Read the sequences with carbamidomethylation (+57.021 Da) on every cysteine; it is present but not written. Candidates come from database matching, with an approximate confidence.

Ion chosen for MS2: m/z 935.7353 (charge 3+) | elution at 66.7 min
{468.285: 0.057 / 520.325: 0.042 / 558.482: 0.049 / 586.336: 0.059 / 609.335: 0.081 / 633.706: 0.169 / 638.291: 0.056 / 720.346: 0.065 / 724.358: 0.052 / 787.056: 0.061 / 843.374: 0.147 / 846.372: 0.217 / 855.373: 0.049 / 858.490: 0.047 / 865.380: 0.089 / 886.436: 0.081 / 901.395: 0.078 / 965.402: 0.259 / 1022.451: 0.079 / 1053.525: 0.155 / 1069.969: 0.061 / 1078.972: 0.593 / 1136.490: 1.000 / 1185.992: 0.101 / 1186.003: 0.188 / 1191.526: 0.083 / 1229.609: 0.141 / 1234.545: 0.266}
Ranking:
1) LGS[Phospho]PVDNLEDMDRDDLTDDSVFTR (probable, 90%)
PTMs: phosphorylation on S3 | Elemental formula: C112H178N31O49PS | Calculated monoisotopic mass: 2804.1848 Da | Share of listed intensity explained: 66% | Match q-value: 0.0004 | Protein: Zinc finger protein 318 (ZNF318, Q5VUA4) | Location: 171-194 | Species: Homo sapiens | Neutral mass: 2804.184 Da
Peak annotations: y5 at 609.335 | y12^2 at 720.346 | y6 at 724.358 | y14^2 at 843.374 | y16^2 at 965.402 | y9 at 1053.525 | y18-H2O^2 at 1069.969 | y18^2 at 1078.972 | y19^2 at 1136.490 | y20^2 at 1186.003 | y21^2 at 1234.545

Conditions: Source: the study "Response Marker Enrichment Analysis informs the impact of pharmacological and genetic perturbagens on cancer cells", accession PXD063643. Derived from Homo sapiens. Recorded for this sample: strain: MV4-11; material: acute myeloid leukaemia cell line cells; health: acute myeloid leukaemia; treatment: cytarabine; dose: 2 µM; time: 6 h; extract: phosphopeptide enrichment (TiO2). The proteins were cleaved with trypsin. Analysis was carried out on Q Exactive.